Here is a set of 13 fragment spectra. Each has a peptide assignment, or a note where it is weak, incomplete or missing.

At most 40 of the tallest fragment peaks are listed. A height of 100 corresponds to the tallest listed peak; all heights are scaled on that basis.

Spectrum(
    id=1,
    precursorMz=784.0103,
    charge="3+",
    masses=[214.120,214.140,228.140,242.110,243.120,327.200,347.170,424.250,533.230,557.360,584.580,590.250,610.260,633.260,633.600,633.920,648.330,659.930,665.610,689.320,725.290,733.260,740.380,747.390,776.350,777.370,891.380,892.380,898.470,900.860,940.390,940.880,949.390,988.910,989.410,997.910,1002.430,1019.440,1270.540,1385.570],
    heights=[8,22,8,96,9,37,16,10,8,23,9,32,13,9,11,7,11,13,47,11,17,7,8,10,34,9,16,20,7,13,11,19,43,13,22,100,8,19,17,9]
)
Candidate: SGPLPPGGWDDNHQDSVGGEGDR at M+1
How sure: 0.99
Explained peaks: a3 214.120, b3 242.110, y3 347.170, y5 533.230, y6 590.250, int(PPGGWD) 610.260, y7 689.320, y8 776.350, y9 891.380, y9 isotope 892.380, y17(2+) 900.860, y18-18(2+) 940.390, y18-17(2+) 940.880, y18(2+) 949.390, y19-18(2+) 988.910, y19-17(2+) 989.410, y19(2+) 997.910, y10 1019.440, y12 1270.540, y13 1385.570

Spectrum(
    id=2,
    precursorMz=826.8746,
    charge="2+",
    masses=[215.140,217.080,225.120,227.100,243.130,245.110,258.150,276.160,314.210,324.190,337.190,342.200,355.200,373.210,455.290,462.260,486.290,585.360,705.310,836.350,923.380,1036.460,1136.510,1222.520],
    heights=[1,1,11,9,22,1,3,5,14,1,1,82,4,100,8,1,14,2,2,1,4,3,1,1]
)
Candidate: ITDTWISMGQEDEK
How sure: 0.90
Explained peaks: b2 215.140, y2-18 258.150, y2 276.160, y6 705.310, y7 836.350, y8 923.380, y9 1036.460

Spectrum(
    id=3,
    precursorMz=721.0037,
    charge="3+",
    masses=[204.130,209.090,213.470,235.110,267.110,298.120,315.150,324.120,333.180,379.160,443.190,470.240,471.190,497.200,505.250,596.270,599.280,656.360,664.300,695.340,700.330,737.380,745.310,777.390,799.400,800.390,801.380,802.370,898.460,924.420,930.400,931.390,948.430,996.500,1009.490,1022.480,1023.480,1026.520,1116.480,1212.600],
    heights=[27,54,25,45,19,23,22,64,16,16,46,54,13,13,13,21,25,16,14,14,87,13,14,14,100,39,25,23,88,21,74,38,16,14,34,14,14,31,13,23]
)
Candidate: QPDFSTSGQWQVVTEHEGK at M+1
How sure: 0.90
Explained peaks: b2-17 209.090, int(FS) 235.110, int(EH) 267.110, b3-17 324.120, y3 333.180, y4 470.240, b4-17 471.190, int(TEHE) 497.200, y9-17(2+) 505.250, y5 599.280, y6 700.330, b7-18 745.310, y7 799.400, y8 898.460, b9-18 930.400, b9-17 931.390, y9-17 1009.490, y9 1026.520, b10-18 1116.480, y10 1212.600

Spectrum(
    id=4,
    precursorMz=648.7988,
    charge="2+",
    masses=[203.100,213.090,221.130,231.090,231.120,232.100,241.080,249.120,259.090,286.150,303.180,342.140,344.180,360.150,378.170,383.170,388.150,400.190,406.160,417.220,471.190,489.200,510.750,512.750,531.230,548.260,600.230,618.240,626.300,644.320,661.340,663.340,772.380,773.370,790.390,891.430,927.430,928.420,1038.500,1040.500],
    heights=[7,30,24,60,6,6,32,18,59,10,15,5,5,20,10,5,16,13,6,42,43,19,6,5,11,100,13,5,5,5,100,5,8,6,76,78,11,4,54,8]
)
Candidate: EEFTEIMNQR
How sure: 0.99
Explained peaks: b2-18 241.080, b2 259.090, y2-17 286.150, y2 303.180, int(TEI) 344.180, a3 378.170, b3-18 388.150, y3-17 400.190, b3 406.160, y3 417.220, b4-18 489.200, y8-18(2+) 510.750, y4-17 531.230, y4 548.260, b5-18 618.240, y5-17 644.320, y5 661.340, y6-18 772.380, y6-17 773.370, y6 790.390, y7 891.430, y8 1038.500

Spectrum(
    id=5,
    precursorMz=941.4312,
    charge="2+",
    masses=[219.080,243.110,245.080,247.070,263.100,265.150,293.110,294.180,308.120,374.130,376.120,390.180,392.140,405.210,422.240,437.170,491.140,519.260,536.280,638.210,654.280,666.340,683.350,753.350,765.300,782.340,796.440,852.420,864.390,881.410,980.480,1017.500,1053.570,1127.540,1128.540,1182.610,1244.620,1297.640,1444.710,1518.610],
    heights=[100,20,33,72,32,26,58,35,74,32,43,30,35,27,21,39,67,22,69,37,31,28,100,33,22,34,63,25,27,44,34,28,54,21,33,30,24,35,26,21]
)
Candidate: DMEDFVQSSGEHGVVVF
How sure: 0.80
Could also be: something unlisted [0.20]
Explained peaks: a2 219.080, b2 247.070, y2 265.150, int(EDF-18) 374.130, b3 376.120, int(EDF) 392.140, b4 491.140, b5 638.210, y10 1017.500, y11-18 1127.540, y11-17 1128.540, y12 1244.620, b14 1518.610

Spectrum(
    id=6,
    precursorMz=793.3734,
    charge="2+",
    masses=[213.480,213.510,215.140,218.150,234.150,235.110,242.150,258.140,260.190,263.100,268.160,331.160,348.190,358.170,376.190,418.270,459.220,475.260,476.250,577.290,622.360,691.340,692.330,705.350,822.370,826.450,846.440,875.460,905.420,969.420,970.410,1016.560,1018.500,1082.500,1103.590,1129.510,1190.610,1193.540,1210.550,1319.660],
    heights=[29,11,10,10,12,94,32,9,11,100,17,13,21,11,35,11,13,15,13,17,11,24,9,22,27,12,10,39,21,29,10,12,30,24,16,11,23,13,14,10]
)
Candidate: DFLQLM(+15.99)MNTQNSK
How sure: 0.95
Explained peaks: a2 235.110, int(LQ) 242.150, b2 263.100, y3-17 331.160, y3 348.190, b3-18 358.170, b3 376.190, y4-17 459.220, y4 476.250, y5 577.290, y6 691.340, y7 822.370, y8-64 905.420, y8 969.420, y9-64 1018.500, y9 1082.500, y10-17 1193.540, y10 1210.550

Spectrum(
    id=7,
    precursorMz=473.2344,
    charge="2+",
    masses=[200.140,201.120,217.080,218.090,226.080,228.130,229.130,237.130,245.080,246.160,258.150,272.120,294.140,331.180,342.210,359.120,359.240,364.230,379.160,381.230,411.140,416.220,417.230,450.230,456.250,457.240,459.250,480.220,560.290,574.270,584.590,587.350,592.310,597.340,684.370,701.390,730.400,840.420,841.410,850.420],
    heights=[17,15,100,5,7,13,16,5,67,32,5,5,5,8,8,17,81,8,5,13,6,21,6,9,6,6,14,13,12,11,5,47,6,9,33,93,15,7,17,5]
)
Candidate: DENLDLAR
How sure: 0.90
Explained peaks: a2 217.080, y2-17 229.130, b2 245.080, y2 246.160, y3-17 342.210, b3 359.120, y3 359.240, y4-18 456.250, y4-17 457.240, y5 587.350, y6-17 684.370, y6 701.390

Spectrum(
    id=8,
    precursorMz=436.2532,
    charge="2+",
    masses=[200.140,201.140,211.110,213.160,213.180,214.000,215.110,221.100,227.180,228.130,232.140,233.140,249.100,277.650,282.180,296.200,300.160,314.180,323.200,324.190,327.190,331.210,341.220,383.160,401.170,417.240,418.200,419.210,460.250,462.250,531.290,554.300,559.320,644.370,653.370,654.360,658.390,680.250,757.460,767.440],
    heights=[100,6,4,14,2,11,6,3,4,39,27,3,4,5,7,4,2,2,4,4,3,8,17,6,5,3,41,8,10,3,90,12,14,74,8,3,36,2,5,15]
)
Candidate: NLILGEGR
How sure: 0.99
Explained peaks: a2 200.140, b2-17 211.110, y2-17 215.110, b2 228.130, y2 232.140, y6-17(2+) 314.180, b3-17 324.190, b3 341.220, y4-17 401.170, y4 418.200, y5 531.290, y6 644.370, y7 757.460

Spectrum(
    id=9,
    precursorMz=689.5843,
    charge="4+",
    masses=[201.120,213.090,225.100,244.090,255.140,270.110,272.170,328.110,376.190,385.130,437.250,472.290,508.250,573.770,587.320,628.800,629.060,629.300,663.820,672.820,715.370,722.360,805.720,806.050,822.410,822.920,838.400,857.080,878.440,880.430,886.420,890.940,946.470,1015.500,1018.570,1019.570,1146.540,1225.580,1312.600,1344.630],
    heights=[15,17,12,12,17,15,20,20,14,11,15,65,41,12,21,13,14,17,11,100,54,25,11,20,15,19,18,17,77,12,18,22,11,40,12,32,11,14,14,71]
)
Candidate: VSGPDDYLQHSIVPTMHYQDSLPR
How sure: 0.99
Explained peaks: int(QD) 244.090, int(GPD) 270.110, y2 272.170, int(HSIV) 437.250, y4 472.290, y8(2+) 508.250, y9(2+) 573.770, y5 587.320, y21(4+) 628.800, y11-18(2+) 663.820, y11(2+) 672.820, y6 715.370, y12(2+) 722.360, y20(3+) 805.720, y20(3+) isotope 806.050, y14(2+) 822.410, y22(3+) 857.080, y7 878.440, y15(2+) 890.940, y16-17(2+) 946.470, y8 1015.500, y9 1146.540, b12 1312.600, y11 1344.630

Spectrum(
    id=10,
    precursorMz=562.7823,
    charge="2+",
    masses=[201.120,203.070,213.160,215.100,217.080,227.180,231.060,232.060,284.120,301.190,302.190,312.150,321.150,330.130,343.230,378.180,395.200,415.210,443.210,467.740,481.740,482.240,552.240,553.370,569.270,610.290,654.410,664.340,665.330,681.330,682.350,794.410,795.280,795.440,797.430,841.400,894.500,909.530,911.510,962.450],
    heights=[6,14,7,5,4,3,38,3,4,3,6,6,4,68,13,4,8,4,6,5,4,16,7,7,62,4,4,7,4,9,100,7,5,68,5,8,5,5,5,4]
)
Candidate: DDVILSSGYR
How sure: 0.98
Explained peaks: a2 203.070, int(VI) 213.160, int(DV) 215.100, b2 231.060, y2-17 321.150, b3 330.130, y3-17 378.180, y3 395.200, b4 443.210, y4 482.240, y5-17 552.240, y5 569.270, y6-18 664.340, y6-17 665.330, y6 682.350, y7 795.440, y8 894.500

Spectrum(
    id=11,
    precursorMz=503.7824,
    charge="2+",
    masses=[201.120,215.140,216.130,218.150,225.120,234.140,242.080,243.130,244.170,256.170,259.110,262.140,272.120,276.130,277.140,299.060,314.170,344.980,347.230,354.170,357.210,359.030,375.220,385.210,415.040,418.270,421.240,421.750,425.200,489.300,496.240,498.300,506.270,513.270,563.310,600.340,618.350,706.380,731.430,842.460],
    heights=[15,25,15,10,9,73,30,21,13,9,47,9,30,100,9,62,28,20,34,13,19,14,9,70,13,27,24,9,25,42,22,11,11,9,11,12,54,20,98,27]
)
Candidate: FQIEAAISK
How sure: 0.99
Explained peaks: y4-17(2+) 201.120, y2-18 216.130, b2-17 259.110, b2 276.130, int(IEA) 314.170, y3 347.230, y7-18(2+) 357.210, int(IEAA) 385.210, y4 418.270, y8-18(2+) 421.240, y5 489.300, y6-18 600.340, y6 618.350, y7 731.430, y8-17 842.460

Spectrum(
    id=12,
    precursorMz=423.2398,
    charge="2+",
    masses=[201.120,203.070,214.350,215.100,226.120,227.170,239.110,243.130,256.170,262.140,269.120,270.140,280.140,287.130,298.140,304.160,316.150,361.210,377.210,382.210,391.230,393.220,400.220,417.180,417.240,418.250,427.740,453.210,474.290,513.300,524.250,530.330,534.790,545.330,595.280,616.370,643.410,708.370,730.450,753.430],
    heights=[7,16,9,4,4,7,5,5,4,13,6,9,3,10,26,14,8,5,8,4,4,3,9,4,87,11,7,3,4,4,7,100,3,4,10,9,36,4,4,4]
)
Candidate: DSLILER
How sure: 0.99
Explained peaks: b2 203.070, y2-17 287.130, b3-18 298.140, y2 304.160, b3 316.150, y3-17 400.220, y3 417.240, y4-17 513.300, y4 530.330, y5 643.410, y6 730.450

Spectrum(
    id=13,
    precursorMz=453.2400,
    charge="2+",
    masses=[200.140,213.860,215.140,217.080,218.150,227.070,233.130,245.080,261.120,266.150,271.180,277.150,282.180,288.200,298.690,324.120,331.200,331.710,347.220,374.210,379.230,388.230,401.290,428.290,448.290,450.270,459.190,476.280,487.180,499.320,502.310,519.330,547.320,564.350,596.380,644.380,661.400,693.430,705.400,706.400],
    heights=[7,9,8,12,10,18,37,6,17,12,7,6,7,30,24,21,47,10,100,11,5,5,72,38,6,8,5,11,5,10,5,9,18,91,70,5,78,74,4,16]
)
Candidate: EDPYLIR
How sure: 0.95
Explained peaks: a2 217.080, b2-18 227.070, b2 245.080, y2-17 271.180, y2 288.200, b3-18 324.120, y5(2+) 331.200, y3 401.290, b4-18 487.180, y4-17 547.320, y4 564.350, y5-17 644.380, y5 661.400

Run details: The sample material stems from Rattus norvegicus. The study compares the hepatotoxicity of 3-n-butylphthalide and its major metabolites in primary human and rat hepatocytes, and maps covalent protein adducts formed by the reactive metabolite 3-OH-NBP. It also tests whether glutathione or N-acetylcysteine reduces these adducts. The single deposited run appears to be a control sample from rat hepatocytes. Cleaved with trypsin. The instrument was Q Exactive HF-X.